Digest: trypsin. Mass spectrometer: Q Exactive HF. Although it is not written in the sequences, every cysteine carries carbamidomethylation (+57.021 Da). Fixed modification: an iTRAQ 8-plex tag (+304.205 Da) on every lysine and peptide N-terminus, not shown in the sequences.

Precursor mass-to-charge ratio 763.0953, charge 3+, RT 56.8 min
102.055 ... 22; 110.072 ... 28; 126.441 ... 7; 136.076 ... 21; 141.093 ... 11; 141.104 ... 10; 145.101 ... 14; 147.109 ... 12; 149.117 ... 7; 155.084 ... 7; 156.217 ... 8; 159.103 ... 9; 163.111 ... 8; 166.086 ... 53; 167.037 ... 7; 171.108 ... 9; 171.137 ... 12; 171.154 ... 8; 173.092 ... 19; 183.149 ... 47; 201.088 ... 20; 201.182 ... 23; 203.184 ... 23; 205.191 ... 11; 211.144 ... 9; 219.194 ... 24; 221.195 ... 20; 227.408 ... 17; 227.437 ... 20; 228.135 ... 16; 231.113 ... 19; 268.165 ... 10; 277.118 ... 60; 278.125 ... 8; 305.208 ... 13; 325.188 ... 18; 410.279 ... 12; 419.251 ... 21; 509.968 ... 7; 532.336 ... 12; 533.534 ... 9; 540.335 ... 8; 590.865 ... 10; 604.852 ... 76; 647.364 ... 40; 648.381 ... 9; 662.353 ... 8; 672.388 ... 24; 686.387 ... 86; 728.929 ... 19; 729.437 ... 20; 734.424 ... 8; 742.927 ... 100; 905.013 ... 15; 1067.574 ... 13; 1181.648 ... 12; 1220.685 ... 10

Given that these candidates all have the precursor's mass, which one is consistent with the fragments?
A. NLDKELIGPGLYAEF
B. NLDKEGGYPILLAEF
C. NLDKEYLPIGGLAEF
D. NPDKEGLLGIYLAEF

NLDKEYLPIGGLAEF, labeled C.

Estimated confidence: 99%
Assigned peaks: 166.086 y1, 419.251 b1, 532.336 b2, 647.364 b3, 540.335 b4 2+, 604.852 b5 2+, 686.387 b6 2+, 742.927 b7 2+, 905.013 b11 2+, 277.118 y2-H2O, 173.092 int. AE-CO, 183.149 int. LP-CO, 201.088 int. AE, 211.144 int. LP, 268.165 int. PIG, 102.055 imm E, 136.076 imm Y, 305.208 whole tag